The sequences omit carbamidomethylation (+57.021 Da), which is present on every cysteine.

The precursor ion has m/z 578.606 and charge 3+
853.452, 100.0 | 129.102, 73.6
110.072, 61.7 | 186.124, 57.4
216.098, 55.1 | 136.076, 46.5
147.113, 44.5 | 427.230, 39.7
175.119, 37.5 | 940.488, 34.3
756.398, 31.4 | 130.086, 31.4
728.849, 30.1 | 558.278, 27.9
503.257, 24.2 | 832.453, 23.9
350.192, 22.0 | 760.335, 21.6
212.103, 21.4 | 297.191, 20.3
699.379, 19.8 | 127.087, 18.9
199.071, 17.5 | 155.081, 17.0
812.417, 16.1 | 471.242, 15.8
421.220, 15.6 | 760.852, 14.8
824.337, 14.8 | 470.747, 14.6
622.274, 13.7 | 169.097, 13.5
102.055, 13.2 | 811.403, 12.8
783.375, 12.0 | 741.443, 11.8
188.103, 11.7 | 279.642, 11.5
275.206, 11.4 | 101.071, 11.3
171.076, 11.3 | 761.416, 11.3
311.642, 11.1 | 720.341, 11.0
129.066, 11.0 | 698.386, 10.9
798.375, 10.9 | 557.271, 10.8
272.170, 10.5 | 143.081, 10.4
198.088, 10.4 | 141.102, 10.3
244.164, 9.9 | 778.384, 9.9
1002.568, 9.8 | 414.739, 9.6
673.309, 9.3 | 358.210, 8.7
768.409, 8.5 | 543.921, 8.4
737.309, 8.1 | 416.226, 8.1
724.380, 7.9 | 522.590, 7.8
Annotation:
| m/z | ion |
|---|---|
| 175.119 | y1 |
| 622.274 | y4 |
| 311.642 | y4++ |
| 737.309 | y5 |
| 824.337 | y6 |
| 760.852 | y12++ |
| 724.380 | b6 |
| 811.403 | b7 |
| 421.220 | y3-CH4SO |
| 558.278 | y4-CH4SO |
| 279.642 | y4-CH4SO++ |
| 673.309 | y5-CH4SO |
| 760.335 | y6-CH4SO |
| 728.849 | y12-CH4SO++ |
| 186.124 | a2 |
| 557.271 | prec-CH4SO+++ |
| 101.071 | imm Q |
| 102.055 | imm E |
| 110.072 | imm H |
| 136.076 | imm Y |
Candidates, best first:
1. NVQRPESVSDHM[Oxidation]YR (prob. 99%)
Modifications: oxidation on M12; Calculated mass: 1732.7951 Da; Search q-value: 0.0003; Stretches of unproven order: N1-V2, Q3-E6, H11-Y13
Another precursor seems to contribute: NTSPGPVSSPGR (2+, m/z 578.29): b2 216.098, y4 416.226, y5 503.257, y7 699.379, y8 756.398, y9 853.452, y10 940.488

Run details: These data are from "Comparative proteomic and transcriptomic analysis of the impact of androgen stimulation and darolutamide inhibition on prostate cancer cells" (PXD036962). The biological source of the sample is Homo sapiens. Sample details: strain: VCaP; material: prostate cancer cell line. The protein sample was treated with trypsin for digestion. Fragmentation was carried out by HCD, with Q Exactive Plus as the instrument.